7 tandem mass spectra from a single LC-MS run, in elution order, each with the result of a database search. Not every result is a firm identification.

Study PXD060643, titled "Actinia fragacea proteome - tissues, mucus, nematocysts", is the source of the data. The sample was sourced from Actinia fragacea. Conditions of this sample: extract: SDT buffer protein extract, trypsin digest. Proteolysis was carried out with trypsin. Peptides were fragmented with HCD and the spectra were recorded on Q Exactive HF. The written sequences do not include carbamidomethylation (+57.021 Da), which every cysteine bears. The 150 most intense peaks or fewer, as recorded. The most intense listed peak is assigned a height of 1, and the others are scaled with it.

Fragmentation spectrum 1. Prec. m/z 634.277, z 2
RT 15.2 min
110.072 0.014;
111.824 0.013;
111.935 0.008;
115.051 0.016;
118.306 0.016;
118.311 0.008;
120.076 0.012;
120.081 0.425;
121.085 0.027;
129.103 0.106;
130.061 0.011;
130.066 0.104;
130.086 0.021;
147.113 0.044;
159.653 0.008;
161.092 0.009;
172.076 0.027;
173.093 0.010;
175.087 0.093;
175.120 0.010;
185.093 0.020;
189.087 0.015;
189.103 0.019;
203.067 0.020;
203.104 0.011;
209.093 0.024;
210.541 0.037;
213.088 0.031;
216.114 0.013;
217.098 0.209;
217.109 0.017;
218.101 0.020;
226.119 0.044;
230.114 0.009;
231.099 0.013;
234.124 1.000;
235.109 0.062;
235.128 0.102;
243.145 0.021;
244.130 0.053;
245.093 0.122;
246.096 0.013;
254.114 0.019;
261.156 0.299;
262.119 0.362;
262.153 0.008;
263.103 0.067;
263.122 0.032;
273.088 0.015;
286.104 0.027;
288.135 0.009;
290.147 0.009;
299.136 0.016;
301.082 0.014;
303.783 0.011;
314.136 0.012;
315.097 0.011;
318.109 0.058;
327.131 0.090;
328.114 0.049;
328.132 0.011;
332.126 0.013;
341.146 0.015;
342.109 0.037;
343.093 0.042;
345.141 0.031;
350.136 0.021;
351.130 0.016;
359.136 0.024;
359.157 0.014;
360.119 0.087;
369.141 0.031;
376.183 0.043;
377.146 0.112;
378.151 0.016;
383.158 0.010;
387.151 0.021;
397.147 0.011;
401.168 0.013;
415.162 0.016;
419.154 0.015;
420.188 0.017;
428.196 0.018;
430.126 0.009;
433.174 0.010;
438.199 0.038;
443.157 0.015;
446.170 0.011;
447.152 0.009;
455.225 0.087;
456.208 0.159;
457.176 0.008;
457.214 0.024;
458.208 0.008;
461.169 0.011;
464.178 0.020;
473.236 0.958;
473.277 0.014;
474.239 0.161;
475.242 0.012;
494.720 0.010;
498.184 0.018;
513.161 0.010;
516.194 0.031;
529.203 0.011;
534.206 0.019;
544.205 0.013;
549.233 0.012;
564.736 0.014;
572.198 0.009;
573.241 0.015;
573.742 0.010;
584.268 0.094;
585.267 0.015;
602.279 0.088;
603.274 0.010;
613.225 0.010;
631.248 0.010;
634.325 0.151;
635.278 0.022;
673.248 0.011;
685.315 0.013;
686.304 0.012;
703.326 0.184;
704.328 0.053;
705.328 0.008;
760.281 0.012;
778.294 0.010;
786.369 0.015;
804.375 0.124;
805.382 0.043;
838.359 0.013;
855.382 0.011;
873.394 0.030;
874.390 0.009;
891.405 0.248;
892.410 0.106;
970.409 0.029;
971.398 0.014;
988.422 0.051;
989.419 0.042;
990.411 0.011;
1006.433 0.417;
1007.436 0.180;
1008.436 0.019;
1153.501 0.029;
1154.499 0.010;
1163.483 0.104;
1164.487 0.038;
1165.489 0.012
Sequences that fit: unknown

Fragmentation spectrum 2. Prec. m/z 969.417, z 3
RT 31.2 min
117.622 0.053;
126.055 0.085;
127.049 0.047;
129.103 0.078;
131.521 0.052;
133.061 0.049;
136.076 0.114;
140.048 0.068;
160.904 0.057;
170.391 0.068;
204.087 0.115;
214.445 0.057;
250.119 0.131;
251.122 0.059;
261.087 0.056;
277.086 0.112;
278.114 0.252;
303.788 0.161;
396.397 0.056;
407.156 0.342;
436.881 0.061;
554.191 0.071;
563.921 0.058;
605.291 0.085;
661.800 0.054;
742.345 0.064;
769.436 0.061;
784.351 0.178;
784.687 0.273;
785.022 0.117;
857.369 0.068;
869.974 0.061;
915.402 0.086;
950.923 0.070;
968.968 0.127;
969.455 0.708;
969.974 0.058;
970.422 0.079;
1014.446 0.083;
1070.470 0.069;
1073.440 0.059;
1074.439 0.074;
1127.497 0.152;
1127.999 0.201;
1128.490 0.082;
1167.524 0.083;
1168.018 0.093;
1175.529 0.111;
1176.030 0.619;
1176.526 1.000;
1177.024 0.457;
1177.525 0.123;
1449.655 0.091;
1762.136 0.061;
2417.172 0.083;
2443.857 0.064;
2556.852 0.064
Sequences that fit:
1. NYEM(+15.99)PPEQAPTN(+0.98)EALESEDHGNEGTK picked at isotope +2, 0.70
2. NYEM(+15.99)PPEQ(+0.98)APTNEALESEDHGNEGTK picked at isotope +2, 0.20
Protein: CSC1-like protein ERD4 (LOC116293718, A0A6P8HWT3)
Assignments under the best match: [(1176.526, "y22++ isotope"), (1176.030, "y22++"), (1177.024, "y22++ 2nd isotope"), (407.156, "b3+"), (278.114, "b2+"), (1127.999, "y21++ isotope"), (1127.497, "y21++"), (250.119, "a2+"), (1177.525, "y22++ 3rd isotope"), (136.076, "Imm-Y"), (277.086, "internal EM(+15.99)"), (1168.018, "y22-NH3++ isotope"), (605.291, "y6+"), (1014.446, "y19++"), (1167.524, "y22-NH3++"), (129.103, "y1-H2O+"), (1074.439, "y10+ isotope"), (554.191, "b4+"), (1070.470, "y20-NH3++"), (857.369, "y8+"), (742.345, "y7+"), (1073.440, "y10+"), (261.087, "b2-NH3+")]

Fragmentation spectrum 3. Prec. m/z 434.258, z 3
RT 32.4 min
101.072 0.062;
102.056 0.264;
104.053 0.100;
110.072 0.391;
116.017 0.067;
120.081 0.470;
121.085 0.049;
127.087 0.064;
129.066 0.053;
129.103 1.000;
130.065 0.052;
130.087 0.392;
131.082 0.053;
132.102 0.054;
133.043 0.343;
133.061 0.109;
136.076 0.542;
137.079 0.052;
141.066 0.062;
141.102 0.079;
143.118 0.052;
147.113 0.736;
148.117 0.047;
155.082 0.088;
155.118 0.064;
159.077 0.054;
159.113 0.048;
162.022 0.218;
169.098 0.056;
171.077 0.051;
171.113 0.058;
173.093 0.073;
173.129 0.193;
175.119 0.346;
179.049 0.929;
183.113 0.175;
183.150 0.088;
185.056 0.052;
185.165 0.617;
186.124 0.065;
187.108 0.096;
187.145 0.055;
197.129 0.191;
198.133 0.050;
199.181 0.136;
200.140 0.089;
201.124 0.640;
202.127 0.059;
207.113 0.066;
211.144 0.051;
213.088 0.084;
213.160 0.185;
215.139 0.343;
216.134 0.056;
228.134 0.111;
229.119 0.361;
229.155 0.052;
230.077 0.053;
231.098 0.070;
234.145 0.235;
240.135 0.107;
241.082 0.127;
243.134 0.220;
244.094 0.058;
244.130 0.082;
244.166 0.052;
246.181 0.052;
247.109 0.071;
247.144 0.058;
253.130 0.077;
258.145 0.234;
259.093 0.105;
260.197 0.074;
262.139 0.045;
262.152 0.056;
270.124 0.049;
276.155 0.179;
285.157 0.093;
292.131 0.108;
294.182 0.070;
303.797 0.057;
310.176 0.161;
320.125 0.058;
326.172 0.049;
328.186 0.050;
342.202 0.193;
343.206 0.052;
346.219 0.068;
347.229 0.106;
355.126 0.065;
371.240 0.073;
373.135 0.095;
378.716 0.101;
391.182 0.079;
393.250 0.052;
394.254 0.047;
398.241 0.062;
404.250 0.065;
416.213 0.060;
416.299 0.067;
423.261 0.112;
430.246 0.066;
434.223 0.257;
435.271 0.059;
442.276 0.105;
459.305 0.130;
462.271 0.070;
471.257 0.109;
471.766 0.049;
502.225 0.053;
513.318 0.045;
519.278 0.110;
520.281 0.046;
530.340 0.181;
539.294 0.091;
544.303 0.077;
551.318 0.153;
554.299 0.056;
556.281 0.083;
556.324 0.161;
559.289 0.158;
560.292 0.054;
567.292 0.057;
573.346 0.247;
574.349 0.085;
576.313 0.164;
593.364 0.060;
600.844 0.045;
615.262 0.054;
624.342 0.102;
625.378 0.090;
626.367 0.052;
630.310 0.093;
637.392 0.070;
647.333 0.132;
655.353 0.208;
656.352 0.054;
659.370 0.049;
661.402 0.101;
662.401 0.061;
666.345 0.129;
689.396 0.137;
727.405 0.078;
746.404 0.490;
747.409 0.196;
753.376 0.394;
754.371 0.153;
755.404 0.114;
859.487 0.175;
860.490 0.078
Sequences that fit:
1. VLDLIVQKDEK picked at isotope +1, 0.99
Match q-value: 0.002 | Protein: Heat shock 70 kDa protein 4-like isoform X1 (LOC116299018, A0A6P8I4K5)
Assignments: [(129.103, "y1-H2O+"), (147.113, "y1+"), (185.165, "a2+"), (746.404, "y6+"), (130.087, "y1-NH3+"), (102.056, "Imm-E"), (258.145, "y2-H2O+"), (747.409, "y6+ isotope"), (342.202, "internal LDL"), (213.160, "b2+"), (276.155, "y2+"), (859.487, "y7+"), (310.176, "b3-H2O+"), (647.333, "y5+"), (423.261, "b4-H2O+"), (519.278, "y4+"), (471.257, "internal VQKD"), (630.310, "y5-NH3+"), (391.182, "y3+"), (860.490, "y7+ isotope"), (544.303, "y9++"), (430.246, "y7++"), (101.072, "Imm-Q"), (343.206, "internal LDL isotope"), (328.186, "b3+"), (148.117, "y1+ isotope"), (520.281, "y4+ isotope"), (600.844, "y10++")]

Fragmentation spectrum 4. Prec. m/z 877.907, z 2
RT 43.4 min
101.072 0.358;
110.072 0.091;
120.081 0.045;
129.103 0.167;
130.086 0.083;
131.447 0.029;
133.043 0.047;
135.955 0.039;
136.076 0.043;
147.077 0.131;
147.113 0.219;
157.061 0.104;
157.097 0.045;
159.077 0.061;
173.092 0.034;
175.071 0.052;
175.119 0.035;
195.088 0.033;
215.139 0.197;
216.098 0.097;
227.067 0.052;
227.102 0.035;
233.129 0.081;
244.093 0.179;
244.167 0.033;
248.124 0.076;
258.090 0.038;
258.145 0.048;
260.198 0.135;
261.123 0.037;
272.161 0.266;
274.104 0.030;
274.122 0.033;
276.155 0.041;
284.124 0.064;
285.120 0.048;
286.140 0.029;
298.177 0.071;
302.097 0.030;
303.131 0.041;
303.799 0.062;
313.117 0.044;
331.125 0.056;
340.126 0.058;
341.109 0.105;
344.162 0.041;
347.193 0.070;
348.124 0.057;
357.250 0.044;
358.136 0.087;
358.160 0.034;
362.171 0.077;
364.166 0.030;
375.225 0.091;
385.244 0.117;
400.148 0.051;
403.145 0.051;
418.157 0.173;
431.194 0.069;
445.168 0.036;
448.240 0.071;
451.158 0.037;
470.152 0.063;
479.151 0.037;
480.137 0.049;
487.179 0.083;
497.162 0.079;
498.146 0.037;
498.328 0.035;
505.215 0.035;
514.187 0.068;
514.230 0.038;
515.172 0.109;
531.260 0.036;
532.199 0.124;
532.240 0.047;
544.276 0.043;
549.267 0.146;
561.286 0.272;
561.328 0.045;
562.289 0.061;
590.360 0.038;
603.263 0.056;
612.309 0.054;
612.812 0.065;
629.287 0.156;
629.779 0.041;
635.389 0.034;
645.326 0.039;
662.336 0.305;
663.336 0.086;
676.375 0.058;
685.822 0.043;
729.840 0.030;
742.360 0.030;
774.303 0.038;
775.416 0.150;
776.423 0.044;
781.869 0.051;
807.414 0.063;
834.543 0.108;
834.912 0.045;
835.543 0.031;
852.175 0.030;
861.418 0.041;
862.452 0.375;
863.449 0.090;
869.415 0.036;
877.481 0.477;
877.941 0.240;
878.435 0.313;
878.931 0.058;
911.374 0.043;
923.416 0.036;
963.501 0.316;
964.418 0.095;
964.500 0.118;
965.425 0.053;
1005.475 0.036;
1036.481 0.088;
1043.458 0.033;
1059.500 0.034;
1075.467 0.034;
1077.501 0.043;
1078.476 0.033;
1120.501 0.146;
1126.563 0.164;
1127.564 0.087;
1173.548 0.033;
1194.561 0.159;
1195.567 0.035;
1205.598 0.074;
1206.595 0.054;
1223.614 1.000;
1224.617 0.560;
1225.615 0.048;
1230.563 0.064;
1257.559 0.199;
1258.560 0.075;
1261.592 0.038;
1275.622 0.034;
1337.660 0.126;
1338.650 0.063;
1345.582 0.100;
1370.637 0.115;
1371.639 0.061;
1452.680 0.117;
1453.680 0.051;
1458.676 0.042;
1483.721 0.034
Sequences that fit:
1. SSQDNPYTSLTGEDIK, 0.99
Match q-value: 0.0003 | Protein: Alpha-actinin-1-like (LOC116297027, A0A6P8HXB0) | Termini: one end was not made by the enzyme
Assignments: [(1223.614, "y11+"), (1224.617, "y11+ isotope"), (862.452, "y8+"), (101.072, "Imm-Q"), (963.501, "y9+"), (662.336, "y6+"), (561.286, "y5+"), (272.161, "internal LTG"), (147.113, "y1+"), (215.139, "internal LT"), (244.093, "internal QD"), (418.157, "b4+"), (129.103, "y1-H2O+"), (1126.563, "y10+"), (775.416, "y7+"), (260.198, "y2+"), (147.077, "a2+"), (1337.660, "y12+"), (532.199, "b5+"), (964.500, "y9+ isotope"), (1452.680, "y13+"), (515.172, "b5-NH3+"), (157.061, "b2-H2O+"), (216.098, "internal SQ"), (375.225, "y3+"), (863.449, "y8+ isotope"), (1127.564, "y10+ isotope"), (358.136, "internal QDN"), (663.336, "internal PYTSLT"), (130.086, "y1-NH3+"), (233.129, "internal PY-CO"), (362.171, "internal PYT"), (1205.598, "y11-H2O+"), (514.187, "b5-H2O+"), (612.812, "y11++ isotope"), (159.077, "internal TG"), (562.289, "internal PYTSL"), (331.125, "internal SQD"), (612.309, "y11++"), (1206.595, "y11-H2O+ isotope"), (175.071, "b2+"), (781.869, "y14-H2O++"), (400.148, "b4-H2O+"), (1453.680, "y13+ isotope"), (403.145, "internal TGED"), (285.120, "b3-H2O+"), (1225.615, "y11+ 2nd isotope"), (776.423, "y7+ isotope"), (313.117, "internal SQD-H2O"), (136.076, "Imm-Y"), (303.131, "b3+"), (344.162, "internal PYT-H2O"), (774.303, "b7-H2O+"), (261.123, "internal PY"), (445.168, "internal SQDN"), (358.160, "internal EDI"), (1075.467, "b10-H2O+"), (302.097, "internal GED")]

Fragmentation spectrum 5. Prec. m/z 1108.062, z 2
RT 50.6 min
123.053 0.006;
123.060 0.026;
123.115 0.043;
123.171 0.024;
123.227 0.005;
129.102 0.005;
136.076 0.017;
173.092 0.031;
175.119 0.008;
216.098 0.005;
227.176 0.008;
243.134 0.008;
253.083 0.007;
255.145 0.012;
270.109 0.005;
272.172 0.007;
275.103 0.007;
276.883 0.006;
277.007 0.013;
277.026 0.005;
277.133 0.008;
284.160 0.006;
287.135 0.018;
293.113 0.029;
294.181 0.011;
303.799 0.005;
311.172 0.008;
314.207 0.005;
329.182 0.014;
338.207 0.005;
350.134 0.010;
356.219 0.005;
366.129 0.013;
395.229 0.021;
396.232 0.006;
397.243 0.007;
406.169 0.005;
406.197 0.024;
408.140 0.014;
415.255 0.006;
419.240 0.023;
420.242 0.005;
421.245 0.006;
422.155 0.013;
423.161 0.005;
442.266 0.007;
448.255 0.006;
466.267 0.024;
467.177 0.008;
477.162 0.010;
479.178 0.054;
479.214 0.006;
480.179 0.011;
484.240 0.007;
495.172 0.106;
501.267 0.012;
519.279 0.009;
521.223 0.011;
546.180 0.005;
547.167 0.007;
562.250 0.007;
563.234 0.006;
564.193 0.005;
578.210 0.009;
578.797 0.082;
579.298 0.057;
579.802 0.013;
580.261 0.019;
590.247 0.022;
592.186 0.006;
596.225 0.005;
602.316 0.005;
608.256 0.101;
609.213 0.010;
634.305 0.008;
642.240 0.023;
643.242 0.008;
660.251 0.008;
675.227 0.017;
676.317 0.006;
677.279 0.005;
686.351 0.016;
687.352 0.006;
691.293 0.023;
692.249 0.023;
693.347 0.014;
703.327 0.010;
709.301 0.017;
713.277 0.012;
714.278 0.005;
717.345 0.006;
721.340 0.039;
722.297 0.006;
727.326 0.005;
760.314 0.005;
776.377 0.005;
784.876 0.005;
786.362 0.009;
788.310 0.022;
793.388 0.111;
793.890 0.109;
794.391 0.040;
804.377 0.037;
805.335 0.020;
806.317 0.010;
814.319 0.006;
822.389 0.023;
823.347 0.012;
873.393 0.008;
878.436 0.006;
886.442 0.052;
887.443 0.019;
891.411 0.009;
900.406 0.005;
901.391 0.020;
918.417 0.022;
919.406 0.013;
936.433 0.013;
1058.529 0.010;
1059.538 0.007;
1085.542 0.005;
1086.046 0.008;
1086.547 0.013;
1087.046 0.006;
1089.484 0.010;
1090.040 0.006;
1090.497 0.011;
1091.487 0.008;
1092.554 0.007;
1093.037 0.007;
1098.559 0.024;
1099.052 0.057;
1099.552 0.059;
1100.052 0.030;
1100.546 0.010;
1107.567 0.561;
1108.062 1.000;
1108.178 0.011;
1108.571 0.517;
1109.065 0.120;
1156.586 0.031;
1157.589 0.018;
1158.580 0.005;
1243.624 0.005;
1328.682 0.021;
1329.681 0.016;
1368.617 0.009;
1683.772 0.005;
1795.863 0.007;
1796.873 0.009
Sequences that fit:
1. ISITVDSINDNRPPGSEFPR picked at isotope +1, 0.90
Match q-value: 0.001 | Protein: EGF and laminin G domain-containing protein-like (LOC116295432, A0A6P8HRT5)
Assignments: [(1108.062, "parent++ isotope"), (1107.567, "parent++"), (1108.571, "parent++ 2nd isotope"), (1109.065, "parent++ 3rd isotope"), (793.388, "y14++"), (793.890, "y14++ isotope"), (578.797, "y10++"), (1099.552, "parent-NH3++ isotope"), (1099.052, "parent-NH3++"), (579.298, "y10++ isotope"), (886.442, "y8+"), (794.391, "y14++ 2nd isotope"), (1156.586, "y10+"), (1100.052, "parent-NH3++ 2nd isotope"), (1098.559, "parent-H2O++"), (419.240, "y3+"), (1328.682, "b12+"), (887.443, "y8+ isotope"), (1157.589, "y10+ isotope"), (1329.681, "b12+ isotope"), (579.802, "y10++ 2nd isotope"), (255.145, "y2-NH3+"), (1100.546, "parent-NH3++ 3rd isotope"), (1058.529, "b10+"), (1368.617, "y12-NH3+"), (175.119, "y1+"), (397.243, "b4-H2O+"), (272.172, "y2+"), (1059.538, "b10+ isotope"), (415.255, "b4+"), (784.876, "y14-NH3++"), (420.242, "y3+ isotope"), (314.207, "b3+"), (1683.772, "y15-NH3+")]

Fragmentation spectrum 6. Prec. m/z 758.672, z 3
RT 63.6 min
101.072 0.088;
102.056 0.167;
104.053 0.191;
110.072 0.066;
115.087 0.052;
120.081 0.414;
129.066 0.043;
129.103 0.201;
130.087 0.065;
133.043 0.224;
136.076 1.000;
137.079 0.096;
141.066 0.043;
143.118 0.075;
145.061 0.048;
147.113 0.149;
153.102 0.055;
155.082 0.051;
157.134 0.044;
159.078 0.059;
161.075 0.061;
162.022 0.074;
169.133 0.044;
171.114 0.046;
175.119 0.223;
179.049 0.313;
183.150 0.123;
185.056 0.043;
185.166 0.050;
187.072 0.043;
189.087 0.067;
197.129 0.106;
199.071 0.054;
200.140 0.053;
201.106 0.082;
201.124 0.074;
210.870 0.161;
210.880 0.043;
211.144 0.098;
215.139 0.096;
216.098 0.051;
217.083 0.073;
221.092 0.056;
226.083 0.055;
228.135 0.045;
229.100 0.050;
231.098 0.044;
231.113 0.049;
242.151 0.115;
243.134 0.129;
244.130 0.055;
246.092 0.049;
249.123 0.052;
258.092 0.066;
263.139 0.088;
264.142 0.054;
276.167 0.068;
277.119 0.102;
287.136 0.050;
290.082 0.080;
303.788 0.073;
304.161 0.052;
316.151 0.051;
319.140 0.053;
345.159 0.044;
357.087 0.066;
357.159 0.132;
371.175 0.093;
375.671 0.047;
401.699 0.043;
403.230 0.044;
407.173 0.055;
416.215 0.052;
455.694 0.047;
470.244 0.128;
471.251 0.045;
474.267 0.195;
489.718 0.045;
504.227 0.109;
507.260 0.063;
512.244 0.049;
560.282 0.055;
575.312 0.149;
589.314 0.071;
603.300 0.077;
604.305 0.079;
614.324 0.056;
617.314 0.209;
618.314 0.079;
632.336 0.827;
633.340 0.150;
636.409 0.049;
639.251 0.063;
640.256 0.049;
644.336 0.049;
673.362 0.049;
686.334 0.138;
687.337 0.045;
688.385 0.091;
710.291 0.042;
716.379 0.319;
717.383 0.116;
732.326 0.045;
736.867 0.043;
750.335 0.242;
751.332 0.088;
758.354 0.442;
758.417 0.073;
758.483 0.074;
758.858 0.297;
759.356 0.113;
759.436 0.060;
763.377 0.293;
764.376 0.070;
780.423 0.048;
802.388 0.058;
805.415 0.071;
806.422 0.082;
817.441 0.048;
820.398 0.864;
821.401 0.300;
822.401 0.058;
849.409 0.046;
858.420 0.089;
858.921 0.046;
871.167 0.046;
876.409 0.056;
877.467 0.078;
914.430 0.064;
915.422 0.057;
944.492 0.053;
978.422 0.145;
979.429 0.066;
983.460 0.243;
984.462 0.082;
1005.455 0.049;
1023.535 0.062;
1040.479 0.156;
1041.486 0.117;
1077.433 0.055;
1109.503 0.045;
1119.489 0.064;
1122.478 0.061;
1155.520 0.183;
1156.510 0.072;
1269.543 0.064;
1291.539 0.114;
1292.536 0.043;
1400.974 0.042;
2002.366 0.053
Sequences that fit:
1. LPCVFVCENN(+0.98)GYGMGTAVER, 0.90
Protein: Pyruvate dehydrogenase E1 component subunit alpha (LOC116294308, A0A6P8HRK4)
Assignments: [(136.076, "Imm-Y"), (820.398, "y8+"), (632.336, "y6+"), (120.081, "Imm-F"), (716.379, "b6+"), (821.401, "y8+ isotope"), (763.377, "y7+"), (983.460, "y9+"), (133.043, "Imm-C(cam)"), (175.119, "y1+"), (617.314, "b5+"), (474.267, "y4+"), (104.053, "Imm-M"), (1155.520, "y11+"), (102.056, "Imm-E"), (1040.479, "y10+"), (633.340, "y6+ isotope"), (575.312, "y5+"), (357.159, "internal PCV"), (470.244, "b4+"), (183.150, "a2+"), (1041.486, "y10+ isotope"), (717.383, "b6+ isotope"), (1291.539, "b11+"), (504.227, "internal PCVF"), (211.144, "b2+"), (137.079, "Imm-Y isotope"), (371.175, "b3+"), (688.385, "a6+"), (984.462, "y9+ isotope"), (290.082, "internal CE"), (618.314, "b5+ isotope"), (143.118, "internal AV-CO"), (589.314, "a5+"), (764.376, "y7+ isotope"), (258.092, "internal PC"), (1269.543, "y12+"), (1119.489, "b9+"), (159.078, "internal GT"), (802.388, "y8-H2O+"), (822.401, "y8+ 2nd isotope"), (614.324, "y6-H2O+"), (221.092, "internal GY"), (876.409, "b7+"), (407.173, "internal CVF"), (304.161, "y2+"), (287.136, "y2-NH3+"), (1005.455, "b8+"), (246.092, "internal GMG"), (171.114, "internal AV"), (471.251, "b4+ isotope"), (403.230, "y3+"), (1292.536, "b11+ isotope"), (141.066, "internal GT-H2O"), (401.699, "y8-H2O++")]

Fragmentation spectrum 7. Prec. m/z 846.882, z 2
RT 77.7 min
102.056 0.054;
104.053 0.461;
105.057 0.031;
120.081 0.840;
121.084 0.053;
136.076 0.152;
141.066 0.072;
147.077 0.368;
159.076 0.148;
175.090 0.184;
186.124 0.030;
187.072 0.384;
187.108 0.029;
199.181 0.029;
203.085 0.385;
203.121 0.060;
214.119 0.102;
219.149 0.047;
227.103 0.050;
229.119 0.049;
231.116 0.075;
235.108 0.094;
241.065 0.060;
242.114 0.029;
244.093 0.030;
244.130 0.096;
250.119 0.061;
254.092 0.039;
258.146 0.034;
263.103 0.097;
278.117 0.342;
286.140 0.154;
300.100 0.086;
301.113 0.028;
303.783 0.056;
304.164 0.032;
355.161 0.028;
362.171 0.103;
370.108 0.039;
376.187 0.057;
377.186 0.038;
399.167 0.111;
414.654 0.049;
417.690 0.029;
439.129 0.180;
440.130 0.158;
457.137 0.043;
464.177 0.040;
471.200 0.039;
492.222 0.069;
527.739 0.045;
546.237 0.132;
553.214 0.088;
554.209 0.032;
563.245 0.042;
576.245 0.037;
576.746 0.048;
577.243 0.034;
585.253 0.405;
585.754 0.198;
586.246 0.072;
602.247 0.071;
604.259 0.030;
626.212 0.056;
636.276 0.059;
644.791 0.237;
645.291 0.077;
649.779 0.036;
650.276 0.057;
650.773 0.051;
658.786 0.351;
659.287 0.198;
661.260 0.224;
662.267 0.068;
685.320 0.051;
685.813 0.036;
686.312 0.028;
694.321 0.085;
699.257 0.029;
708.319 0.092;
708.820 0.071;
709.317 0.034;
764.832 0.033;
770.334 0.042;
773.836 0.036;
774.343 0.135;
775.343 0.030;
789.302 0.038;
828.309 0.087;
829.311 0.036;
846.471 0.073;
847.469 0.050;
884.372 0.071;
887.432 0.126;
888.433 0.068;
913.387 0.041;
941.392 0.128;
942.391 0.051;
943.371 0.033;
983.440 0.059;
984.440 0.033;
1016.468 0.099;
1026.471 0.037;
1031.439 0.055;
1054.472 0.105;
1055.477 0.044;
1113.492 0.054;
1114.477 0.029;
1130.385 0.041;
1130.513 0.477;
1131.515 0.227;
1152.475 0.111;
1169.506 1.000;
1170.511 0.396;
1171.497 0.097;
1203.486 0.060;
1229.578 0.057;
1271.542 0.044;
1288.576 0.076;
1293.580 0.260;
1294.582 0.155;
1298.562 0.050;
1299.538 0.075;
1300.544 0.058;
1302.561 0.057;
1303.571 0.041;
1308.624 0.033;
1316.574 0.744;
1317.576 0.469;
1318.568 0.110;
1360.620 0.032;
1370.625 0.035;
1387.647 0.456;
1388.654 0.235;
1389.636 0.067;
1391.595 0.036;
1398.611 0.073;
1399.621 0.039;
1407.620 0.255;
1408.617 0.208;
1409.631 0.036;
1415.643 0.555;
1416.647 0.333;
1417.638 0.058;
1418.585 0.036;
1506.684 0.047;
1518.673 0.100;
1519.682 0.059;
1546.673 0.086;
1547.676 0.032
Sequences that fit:
1. GEVNYNELIDFVMAG and a sodium ion in place of a proton (+21.982 Da), position not fixed by the fragments, 0.90
Protein: Myosin-2 essential light chain-like (LOC116306524, A0A6P8J4P7)
Assignments: [(1169.506, "b10+"), (120.081, "Imm-F"), (1316.574, "b11+"), (1415.643, "b12+"), (1130.513, "y10+"), (1317.576, "b11+ isotope"), (104.053, "Imm-M"), (1387.647, "a12+"), (1170.511, "b10+ isotope"), (203.085, "internal MA"), (187.072, "b2+"), (147.077, "y2+"), (278.117, "y3+"), (1416.647, "b12+ isotope"), (1293.580, "y11+"), (1407.620, "y12+"), (1388.654, "a12+ isotope"), (1131.515, "y10+ isotope"), (661.260, "y6+"), (1408.617, "y12+ isotope"), (175.090, "internal MA-CO"), (1294.582, "y11+ isotope"), (286.140, "b3+"), (136.076, "Imm-Y"), (159.076, "a2+"), (774.343, "y7+"), (887.432, "y8+"), (1152.475, "b10-NH3+"), (1318.568, "b11+ 2nd isotope"), (214.119, "internal VN"), (1016.468, "y9+"), (1546.673, "b13+"), (1288.576, "a11+"), (1299.538, "b11-NH3+"), (231.116, "internal VM"), (1398.611, "b12-NH3+"), (888.433, "y8+ isotope"), (662.267, "y6+ isotope"), (203.121, "internal VM-CO"), (1417.638, "b12+ 2nd isotope"), (1300.544, "b11-NH3+ isotope"), (1113.492, "y10-NH3+"), (102.056, "Imm-E"), (121.084, "Imm-F isotope"), (1298.562, "b11-H2O+"), (229.119, "internal EV"), (1506.684, "y13+"), (563.245, "b5+"), (1399.621, "b12-NH3+ isotope"), (789.302, "b7-NH3+"), (377.186, "y4+"), (1409.631, "y12+ 2nd isotope"), (258.146, "a3+"), (1547.676, "b13+ isotope"), (105.057, "Imm-M isotope"), (775.343, "y7+ isotope"), (186.124, "internal VN-CO"), (244.093, "internal NE")]